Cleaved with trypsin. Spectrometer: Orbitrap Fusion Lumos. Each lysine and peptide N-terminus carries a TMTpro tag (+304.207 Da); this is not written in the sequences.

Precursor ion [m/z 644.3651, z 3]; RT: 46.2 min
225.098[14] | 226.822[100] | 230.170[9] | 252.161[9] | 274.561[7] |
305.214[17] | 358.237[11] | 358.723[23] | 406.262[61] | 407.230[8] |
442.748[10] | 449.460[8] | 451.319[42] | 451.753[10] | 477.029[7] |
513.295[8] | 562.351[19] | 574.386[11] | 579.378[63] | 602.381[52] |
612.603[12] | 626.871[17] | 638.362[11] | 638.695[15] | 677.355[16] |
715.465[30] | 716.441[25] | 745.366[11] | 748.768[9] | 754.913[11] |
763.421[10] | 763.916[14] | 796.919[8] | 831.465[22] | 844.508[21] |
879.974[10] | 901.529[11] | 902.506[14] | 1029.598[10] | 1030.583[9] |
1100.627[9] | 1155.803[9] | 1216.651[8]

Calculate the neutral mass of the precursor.
From (m/z − 1.00728) × 3 we get 1930.073 Da.

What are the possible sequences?
TPVLEGQAN[Deamidated]HQK
Probability correct: 0.99

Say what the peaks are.
579.378: y_2, 406.262: b_1, 602.381: b_3, 451.319: y_1, 715.465: b_4, 716.441: y_3, 358.723: y_3^2, 831.465: y_4, 844.508: b_5, 562.351: y_2-NH3, 305.214: tag ion, 638.695: prec-NH3^3, 763.916: y_11^2 M+1, 902.506: y_5, 638.362: prec-H2O^3, 901.529: b_6, 754.913: y_11-NH3^2, 574.386: a_3, 451.753: y_5^2, 763.421: y_11^2, 1029.598: b_7, 1100.627: b_8